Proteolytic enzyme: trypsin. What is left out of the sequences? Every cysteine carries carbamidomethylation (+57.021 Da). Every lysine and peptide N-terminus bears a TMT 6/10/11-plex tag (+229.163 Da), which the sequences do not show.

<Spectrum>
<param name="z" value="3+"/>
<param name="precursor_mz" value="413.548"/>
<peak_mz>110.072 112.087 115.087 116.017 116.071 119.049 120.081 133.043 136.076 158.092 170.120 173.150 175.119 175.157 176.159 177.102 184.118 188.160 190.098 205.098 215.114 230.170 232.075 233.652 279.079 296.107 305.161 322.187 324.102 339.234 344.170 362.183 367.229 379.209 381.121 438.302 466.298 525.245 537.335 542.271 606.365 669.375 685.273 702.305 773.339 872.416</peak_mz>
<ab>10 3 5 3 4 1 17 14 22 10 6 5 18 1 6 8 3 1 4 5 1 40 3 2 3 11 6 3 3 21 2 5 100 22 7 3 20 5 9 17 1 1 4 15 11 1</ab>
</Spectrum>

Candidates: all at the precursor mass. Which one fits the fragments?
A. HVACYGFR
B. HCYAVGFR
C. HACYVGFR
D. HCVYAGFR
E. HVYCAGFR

Best fit: A

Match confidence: 99%
Explained peaks: 110.072 is immonium H, 112.087 is immonium R-NH3, 120.081 is immonium F, 133.043 is immonium C(cam), 136.076 is immonium Y, 158.092 is y1-NH3, 175.119 is y1, 177.102 is internal GF-CO, 184.118 is b1^2, 205.098 is internal GF, 230.170 is cleaved tag, 232.075 is internal AC, 233.652 is b2^2, 296.107 is internal CY-CO, 305.161 is y2-NH3, 322.187 is y2, 324.102 is internal CY, 339.234 is a1, 362.183 is y3-NH3, 367.229 is b1, 379.209 is y3, 381.121 is internal CYG, 438.302 is a2, 466.298 is b2, 525.245 is y4-NH3, 537.335 is b3, 542.271 is y4, 685.273 is y5-NH3, 702.305 is y5, 773.339 is y6, 872.416 is y7